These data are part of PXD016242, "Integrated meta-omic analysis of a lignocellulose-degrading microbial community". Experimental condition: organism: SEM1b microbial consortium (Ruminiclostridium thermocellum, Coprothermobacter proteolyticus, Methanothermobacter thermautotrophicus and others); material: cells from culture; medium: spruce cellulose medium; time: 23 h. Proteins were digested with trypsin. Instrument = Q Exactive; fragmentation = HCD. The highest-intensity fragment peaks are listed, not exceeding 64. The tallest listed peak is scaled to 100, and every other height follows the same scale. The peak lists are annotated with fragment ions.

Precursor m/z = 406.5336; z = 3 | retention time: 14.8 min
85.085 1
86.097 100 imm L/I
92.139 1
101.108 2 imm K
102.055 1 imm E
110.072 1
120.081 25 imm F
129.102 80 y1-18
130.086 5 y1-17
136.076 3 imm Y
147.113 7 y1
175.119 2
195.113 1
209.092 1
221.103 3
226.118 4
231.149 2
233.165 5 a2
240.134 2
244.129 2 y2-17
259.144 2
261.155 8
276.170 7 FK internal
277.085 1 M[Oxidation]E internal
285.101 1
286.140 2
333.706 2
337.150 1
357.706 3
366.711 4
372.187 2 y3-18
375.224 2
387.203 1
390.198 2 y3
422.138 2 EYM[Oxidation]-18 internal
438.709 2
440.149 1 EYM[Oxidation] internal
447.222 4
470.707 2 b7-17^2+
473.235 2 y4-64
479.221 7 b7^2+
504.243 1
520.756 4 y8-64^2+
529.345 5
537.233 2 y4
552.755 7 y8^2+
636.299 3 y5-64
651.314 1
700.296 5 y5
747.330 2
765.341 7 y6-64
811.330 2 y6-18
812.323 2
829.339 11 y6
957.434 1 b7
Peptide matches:
- IFKEYM[Oxidation]ENK [0.99]
Modifications: oxidation on M6
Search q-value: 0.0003
Protein: Glucose-6-phosphate isomerase (pgi, A3DBX9)
Residues: 157-165
Protein's organism: Acetivibrio thermocellus
Residues whose order the peaks leave open: F2-K3